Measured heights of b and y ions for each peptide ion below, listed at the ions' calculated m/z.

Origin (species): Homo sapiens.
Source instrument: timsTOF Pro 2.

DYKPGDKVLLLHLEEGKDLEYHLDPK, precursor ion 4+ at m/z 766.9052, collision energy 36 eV
244.166 | 100 "y2"
402.698 | 5 "b7^2"
472.277 | 34 "y4"
504.245 | 25 "b4"
561.267 | 56 "b5"
609.336 | 20 "y5"
676.294 | 26 "b6"
690.388 | 28 "b12^2"
746.930 | 70 "b13^2"
786.881 | 50 "y13^2"
875.972 | 78 "b15^2"
901.441 | 23 "y7"
903.457 | 45 "b8"
904.483 | 51 "b16^2"
1014.525 | 31 "y8"
1026.044 | 72 "b18^2"
1082.586 | 44 "b19^2"
1129.625 | 44 "b10"
1131.112 | 40 "y19^2"
1242.709 | 31 "b11"

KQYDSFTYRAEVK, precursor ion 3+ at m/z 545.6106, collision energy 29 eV
246.181 | 64 "y2"
385.179 | 48 "b6^2"
420.224 | 20 "b3"
535.251 | 45 "b4"
550.790 | 71 "y9^2"
602.362 | 48 "y5"
608.304 | 89 "y10^2"
622.283 | 17 "b5"
630.804 | 100 "b10^2"
689.836 | 20 "y11^2"
695.325 | 87 "b11^2"
744.859 | 50 "b12^2"
753.865 | 41 "y12^2"
765.425 | 89 "y6"
769.352 | 34 "b6"
866.473 | 67 "y7"
870.399 | 27 "b7"
1013.541 | 52 "y8"
1100.573 | 74 "y9"
1215.600 | 71 "y10"
1260.601 | 18 "b10"
1378.664 | 20 "y11"

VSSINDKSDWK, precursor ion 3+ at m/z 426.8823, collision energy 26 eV
333.192 | 100 "y2"
446.712 | 33 "y7^2"
448.219 | 21 "y3"
503.254 | 21 "y8^2"
535.251 | 35 "y4"
546.770 | 39 "y9^2"
590.286 | 79 "y10^2"
663.346 | 64 "y5"
778.373 | 17 "y6"
892.416 | 81 "y7"
1005.500 | 18 "y8"
1092.532 | 9 "y9"

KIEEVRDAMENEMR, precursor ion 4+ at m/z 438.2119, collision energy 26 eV
306.159 | 28 "y2"
371.229 | 24 "b3"
435.202 | 58 "y3"
435.738 | 22 "b7^2"
471.256 | 100 "b8^2"
536.776 | 34 "b9^2"
549.245 | 47 "y4"
599.340 | 19 "b5"
601.298 | 25 "b10^2"
658.319 | 17 "b11^2"
678.288 | 22 "y5"
941.505 | 28 "b8"
1072.546 | 30 "b9"

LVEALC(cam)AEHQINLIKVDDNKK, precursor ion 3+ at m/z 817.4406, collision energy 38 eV
275.208 | 23 "y2"
342.202 | 32 "b3"
389.251 | 32 "y3"
413.239 | 47 "b4"
423.738 | 100 "y7^2"
480.280 | 34 "y8^2"
504.278 | 26 "y4"
526.324 | 11 "b5"
576.279 | 61 "b10^2"
593.843 | 59 "y10^2"
619.305 | 28 "y5"
632.821 | 46 "b11^2"
650.385 | 29 "y11^2"
686.354 | 24 "b6"
689.843 | 50 "b12^2"
714.414 | 45 "y12^2"
718.373 | 54 "y6"
746.385 | 71 "b13^2"
757.391 | 27 "b7"
782.944 | 65 "y13^2"
846.468 | 26 "y7"
847.465 | 47 "y14^2"
882.984 | 77 "y15^2"
959.552 | 22 "y8"
962.999 | 42 "y16^2"
974.022 | 42 "b17^2"
1019.541 | 68 "y17^2"
1023.493 | 11 "b9"
1031.536 | 32 "b18^2"
1055.060 | 75 "y18^2"
1088.557 | 42 "b19^2"
1119.581 | 55 "y19^2"
1151.551 | 15 "b10"
1152.604 | 23 "b20^2"
1169.115 | 47 "y20^2"
1186.679 | 5 "y10"
1299.763 | 13 "y11"
1378.678 | 32 "b12"
1427.822 | 18 "y12"

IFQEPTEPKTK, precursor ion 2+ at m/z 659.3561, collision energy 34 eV
261.160 | 16 "b2"
376.255 | 11 "y3"
389.218 | 18 "b3"
473.308 | 18 "y4"
518.261 | 28 "b4"
602.351 | 19 "y5"
615.314 | 21 "b5"
703.398 | 16 "y6"
716.361 | 14 "b6"
800.451 | 100 "y7"
845.404 | 7 "b7"
929.494 | 26 "y8"
1057.552 | 16 "y9"
1204.621 | 10 "y10"

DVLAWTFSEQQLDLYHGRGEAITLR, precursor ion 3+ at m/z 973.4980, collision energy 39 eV
328.187 | 49 "b3"
399.224 | 43 "b4"
573.372 | 45 "y5"
585.303 | 41 "b5"
636.844 | 35 "y11^2"
686.351 | 47 "b6"
693.386 | 43 "y12^2"
750.900 | 70 "y13^2"
807.442 | 80 "y14^2"
833.419 | 14 "b7"
871.471 | 53 "y15^2"
920.451 | 36 "b8"
935.500 | 100 "y16^2"
972.559 | 16 "y9"
973.968 | 7 "b16^2"
1000.021 | 95 "y17^2"
1043.537 | 69 "y18^2"
1049.494 | 31 "b9"
1109.040 | 43 "b19^2"
1117.072 | 96 "y19^2"
1167.595 | 83 "y20^2"
1260.635 | 50 "y21^2"
1296.154 | 46 "y22^2"
1352.696 | 38 "y23^2"

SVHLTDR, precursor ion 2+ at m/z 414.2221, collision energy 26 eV
290.146 | 70 "y2"
324.167 | 37 "b3"
391.194 | 19 "y3"
437.251 | 47 "b4"
504.278 | 100 "y4"
641.337 | 84 "y5"
740.405 | 35 "y6"

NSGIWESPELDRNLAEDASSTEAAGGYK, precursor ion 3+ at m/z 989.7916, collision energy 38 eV
259.104 | 68 "b3"
367.198 | 34 "y3"
372.188 | 100 "b4"
424.219 | 46 "y4"
485.727 | 36 "y10^2"
495.256 | 28 "y5"
558.267 | 53 "b5"
566.293 | 46 "y6"
643.281 | 46 "y13^2"
678.799 | 34 "y14^2"
687.310 | 46 "b6"
695.336 | 40 "y7"
749.850 | 46 "b13^2"
774.342 | 77 "b7"
796.384 | 58 "y8"
806.392 | 50 "b14^2"
841.910 | 31 "b15^2"
870.413 | 38 "y17^2"
871.394 | 28 "b8"
883.416 | 77 "y9"
906.432 | 21 "b16^2"
927.927 | 26 "y18^2"
963.945 | 39 "b17^2"
970.448 | 81 "y10"
984.469 | 69 "y19^2"
999.464 | 51 "b18^2"
1000.437 | 44 "b9"
1041.485 | 40 "y11"
1042.980 | 56 "b19^2"
1048.990 | 49 "y20^2"
1086.496 | 7 "b20^2"
1097.517 | 92 "y21^2"
1113.521 | 38 "b10"
1137.019 | 40 "b21^2"
1141.033 | 82 "y22^2"
1156.512 | 19 "y12"
1205.554 | 54 "y23^2"
1228.548 | 32 "b11"
1237.059 | 45 "b23^2"
1272.578 | 33 "b24^2"
1285.554 | 26 "y13"
1298.594 | 84 "y24^2"
1301.089 | 25 "b25^2"
1355.136 | 28 "y25^2"
1383.646 | 53 "y26^2"
1384.649 | 88 "b12"
1427.162 | 36 "y27^2"

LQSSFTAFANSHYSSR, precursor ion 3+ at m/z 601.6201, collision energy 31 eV
242.150 | 16 "b2"
262.151 | 27 "y2"
325.156 | 18 "y5^2"
329.182 | 15 "b3"
349.183 | 28 "y3"
368.672 | 19 "y6^2"
425.694 | 22 "y7^2"
461.212 | 26 "y8^2"
512.246 | 70 "y4"
534.747 | 69 "y9^2"
563.282 | 6 "b5"
570.265 | 27 "y10^2"
620.789 | 88 "y11^2"
646.307 | 7 "b12^2"
649.305 | 58 "y5"
664.330 | 7 "b6"
694.323 | 33 "y12^2"
735.367 | 8 "b7"
736.337 | 59 "y6"
737.839 | 25 "y13^2"
781.355 | 52 "y14^2"
850.380 | 71 "y7"
882.436 | 13 "b8"
921.417 | 100 "y8"
1068.486 | 56 "y9"
1139.523 | 33 "y10"
1240.571 | 18 "y11"
1387.639 | 4 "y12"
1474.671 | 7 "y13"

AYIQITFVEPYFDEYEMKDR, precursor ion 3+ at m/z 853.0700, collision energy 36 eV
235.108 | 19 "b2"
290.146 | 17 "y2"
348.192 | 19 "b3"
418.241 | 27 "y3"
421.197 | 26 "y6^2"
476.250 | 17 "b4"
543.232 | 25 "y8^2"
549.281 | 15 "y4"
589.334 | 38 "b5"
616.766 | 3 "y9^2"
690.382 | 35 "b6"
698.298 | 22 "y10^2"
746.824 | 100 "y11^2"
811.346 | 40 "y12^2"
837.451 | 21 "b7"
841.387 | 14 "y6"
860.880 | 43 "y13^2"
934.414 | 26 "y14^2"
936.519 | 11 "b8"
970.430 | 22 "y7"
984.938 | 60 "y15^2"
1041.480 | 31 "y16^2"
1085.457 | 20 "y8"
1105.509 | 33 "y17^2"
1162.051 | 8 "y18^2"
1232.525 | 8 "y9"
1395.589 | 3 "y10"
1492.641 | 14 "y11"
1621.684 | 9 "y12"

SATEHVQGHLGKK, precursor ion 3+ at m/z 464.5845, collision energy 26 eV
263.616 | 51 "b5^2"
275.208 | 28 "y2"
332.229 | 20 "y3"
433.764 | 31 "y8^2"
445.313 | 11 "y4"
474.220 | 33 "b9^2"
502.293 | 100 "y9^2"
526.226 | 27 "b5"
559.273 | 34 "b11^2"
566.815 | 46 "y10^2"
582.372 | 16 "y5"
617.339 | 44 "y11^2"
623.320 | 27 "b12^2"
625.294 | 15 "b6"
639.394 | 19 "y6"
652.857 | 38 "y12^2"
753.353 | 9 "b7"
767.452 | 33 "y7"
810.374 | 24 "b8"
866.521 | 40 "y8"
1003.580 | 27 "y9"
1060.517 | 34 "b10"

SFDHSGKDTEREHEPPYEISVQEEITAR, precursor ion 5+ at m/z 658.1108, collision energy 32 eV
347.204 | 34 "y3"
350.135 | 14 "b3"
423.719 | 29 "y7^2"
460.288 | 45 "y4"
473.254 | 5 "y8^2"
487.194 | 50 "b4"
488.212 | 27 "b9^2"
574.226 | 22 "b5"
589.330 | 70 "y5"
631.247 | 73 "b6"
695.305 | 27 "b12^2"
718.373 | 100 "y6"
719.365 | 40 "y12^2"
763.835 | 63 "b13^2"
767.891 | 45 "y13^2"
828.356 | 50 "b14^2"
846.432 | 33 "y7"
874.369 | 14 "b8"
876.882 | 32 "b15^2"
925.409 | 34 "b16^2"
945.500 | 12 "y8"
1006.940 | 34 "b17^2"
1032.532 | 13 "y9"
1071.462 | 28 "b18^2"
1156.561 | 13 "y19^2"
1171.520 | 25 "b20^2"
1221.054 | 24 "b21^2"
1526.662 | 5 "b13"